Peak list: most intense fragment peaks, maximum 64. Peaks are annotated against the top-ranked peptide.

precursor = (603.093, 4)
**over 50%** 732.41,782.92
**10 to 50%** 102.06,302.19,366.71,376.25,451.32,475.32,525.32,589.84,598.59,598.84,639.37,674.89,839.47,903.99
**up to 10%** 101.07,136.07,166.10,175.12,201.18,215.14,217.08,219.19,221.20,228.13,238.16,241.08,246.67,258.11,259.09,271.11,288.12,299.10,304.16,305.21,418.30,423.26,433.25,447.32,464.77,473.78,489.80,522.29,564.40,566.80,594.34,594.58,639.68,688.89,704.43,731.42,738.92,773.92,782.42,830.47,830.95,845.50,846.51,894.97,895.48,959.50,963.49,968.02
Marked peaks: 101.07 = imm Q; 102.06 = imm E; 175.12 = y1; 215.14 = internal LT; 217.08 = internal TD; 228.13 = internal VQ; 241.08 = internal EE-H2O; 258.11 = internal QE; 259.09 = internal EE; 288.12 = internal TDA; 304.16 = y2; 376.25 = b1; 433.25 = y4^2; 447.32 = a2; 475.32 = b2; 489.80 = y5^2; 522.29 = y11^3; 525.32 = y6^2; 589.84 = y7^2; 598.59 = p-H2O^4; 598.84 = p-NH3^4; 639.37 = y8^2; 674.89 = y9^2; 704.43 = a4; 732.41 = b4; 773.92 = y11-H2O^2; 782.92 = y11^2; 830.47 = y12-H2O^2; 830.95 = y12-NH3^2; 839.47 = y12^2; 845.50 = b5; 894.97 = y13-H2O^2; 895.48 = y13-NH3^2; 903.99 = y13^2; 959.50 = y14-NH3^2; 968.02 = y14^2
Ranking: {"[+304.2054]-AVQELTDAVEALK[+304.2054]EER": "99%"}
Molecular formula: C90[13C]14H177N27[15N]2O35 | Intensity explained: 80% | Bond coverage: 13 of 15 | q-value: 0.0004 | Organism: Phaeodactylum tricornutum | Residues whose order the peaks leave open: T6-D7, K13-E14

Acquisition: Species sampled: Phaeodactylum tricornutum. Conditions of this sample: material: cells. The proteins had been digested by trypsin. Acquired on LTQ Orbitrap Velos.